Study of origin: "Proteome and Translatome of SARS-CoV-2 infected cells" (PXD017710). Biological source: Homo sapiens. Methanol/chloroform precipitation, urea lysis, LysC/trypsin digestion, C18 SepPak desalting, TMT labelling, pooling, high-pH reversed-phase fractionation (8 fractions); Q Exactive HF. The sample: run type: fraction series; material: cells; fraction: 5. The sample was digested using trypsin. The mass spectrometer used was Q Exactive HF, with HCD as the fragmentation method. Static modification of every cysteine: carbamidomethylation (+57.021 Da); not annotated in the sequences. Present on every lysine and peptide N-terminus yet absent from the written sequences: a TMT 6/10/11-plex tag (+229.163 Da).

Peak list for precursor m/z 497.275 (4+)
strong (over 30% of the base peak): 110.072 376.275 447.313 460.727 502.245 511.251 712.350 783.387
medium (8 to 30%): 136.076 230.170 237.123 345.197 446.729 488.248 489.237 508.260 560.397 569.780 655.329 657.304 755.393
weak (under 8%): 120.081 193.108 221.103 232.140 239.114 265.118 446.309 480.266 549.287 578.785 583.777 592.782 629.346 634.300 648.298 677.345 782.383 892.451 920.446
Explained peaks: Imm-H (110.072), Imm-F (120.081), Imm-Y (136.076), internal-HT-H2O (221.103), intact tag (230.170), internal-TY-CO (237.123), internal-HT (239.114), internal-TY (265.118), b1 (345.197), y1 (376.275), y2 (447.313), b6^2+ (460.727), a2 (480.266), b7-H2O^2+ (502.245), b2 (508.260), b7^2+ (511.251), y3 (560.397), b8-H2O^2+ (583.777), b8^2+ (592.782), b9-H2O^2+ (648.298), b3 (655.329), b9^2+ (657.304), b4 (712.350), a5 (755.393), b5 (783.387), a6 (892.451), b6 (920.446)
Proposed peptide: DYFGAHTYELLAK, very high
Modifications: only the fixed ones
Formula: C88[13C]8H142N18[15N]2O25
Monoisotopic mass: 1985.0664 Da
Matched intensity: 86%
Backbone bonds with an ion: 12 of 12